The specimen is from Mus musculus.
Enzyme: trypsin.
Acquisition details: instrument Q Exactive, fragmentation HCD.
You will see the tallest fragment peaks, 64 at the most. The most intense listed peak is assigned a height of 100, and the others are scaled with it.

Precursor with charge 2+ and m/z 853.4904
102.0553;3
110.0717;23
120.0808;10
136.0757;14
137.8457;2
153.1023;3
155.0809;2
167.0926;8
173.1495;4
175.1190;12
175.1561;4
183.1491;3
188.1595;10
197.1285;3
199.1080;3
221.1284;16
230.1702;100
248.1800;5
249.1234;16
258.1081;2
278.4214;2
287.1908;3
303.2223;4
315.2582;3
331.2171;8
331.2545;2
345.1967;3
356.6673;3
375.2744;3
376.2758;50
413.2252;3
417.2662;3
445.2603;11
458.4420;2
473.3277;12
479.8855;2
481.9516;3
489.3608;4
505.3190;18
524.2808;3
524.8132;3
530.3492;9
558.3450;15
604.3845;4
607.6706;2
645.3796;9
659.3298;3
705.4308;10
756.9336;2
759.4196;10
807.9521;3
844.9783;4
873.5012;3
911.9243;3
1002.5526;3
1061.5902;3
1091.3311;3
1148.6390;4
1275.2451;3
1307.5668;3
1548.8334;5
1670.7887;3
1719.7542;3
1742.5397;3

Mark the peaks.
  102.0553 imm. E
  230.1702 intact tag
  303.2223 a1
  331.2171 b1
  376.2758 y1
  417.2662 a2
  445.2603 b2
  505.3190 y2
  530.3492 a3
  558.3450 b3
  645.3796 b4
  705.4308 y4
  759.4196 b5
  844.9783 p-NH3++
  1148.6390 y8

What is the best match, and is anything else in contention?
(tmt)-TNLSNLESLEK(tmt)
Posterior probability: 0.99